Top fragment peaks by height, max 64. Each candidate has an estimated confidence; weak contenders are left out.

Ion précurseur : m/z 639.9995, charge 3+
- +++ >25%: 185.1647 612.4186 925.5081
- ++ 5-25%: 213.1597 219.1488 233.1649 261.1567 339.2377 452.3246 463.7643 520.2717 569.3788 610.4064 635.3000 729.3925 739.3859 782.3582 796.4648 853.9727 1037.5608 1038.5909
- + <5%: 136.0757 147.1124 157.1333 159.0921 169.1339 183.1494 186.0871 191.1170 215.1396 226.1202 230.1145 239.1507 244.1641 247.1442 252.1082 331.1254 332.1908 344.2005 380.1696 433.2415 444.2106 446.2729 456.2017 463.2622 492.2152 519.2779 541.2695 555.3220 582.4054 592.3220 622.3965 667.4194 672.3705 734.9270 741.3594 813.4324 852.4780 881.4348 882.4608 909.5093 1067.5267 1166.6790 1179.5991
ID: LFQNHVLGQVFDSTANK (prob. 0.99)
Mods: none
Matched intensity: 25%
Source protein: FK506-binding protein 15 (FKBP15, Q5T1M5)
Location: 208-224
Organism: Homo sapiens
Stretches of unproven order: L1-F2, Q3-V6, A15-N16
Peak annotations: 782.3582 = y7; 635.3000 = y6; 233.1649 = a2; 261.1567 = b2; 520.2717 = y5; 1037.5608 = b9; 739.3859 = b6; 881.4348 = y8; 909.5093 = b8; 1179.5991 = y11; 852.4780 = b7; 380.1696 = int(QNH); 433.2415 = y4; 519.2779 = b9²⁺; 147.1124 = y1; 332.1908 = y3

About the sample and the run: Sample: Homo sapiens. The sample: run type: fraction series; material: primary fibroblasts, quiescent; genotype: mixed 1:1: Atg5 knockout and wild type with vector; method: SILAC 13C6 Arg/Lys heavy (wild type) vs light (Atg5-/-), high-pH fractionation, Q Exactive; silac mix: heavy wild type plus vector, light Atg5-/-; fraction: fraction 7. Fragmentation was carried out by HCD.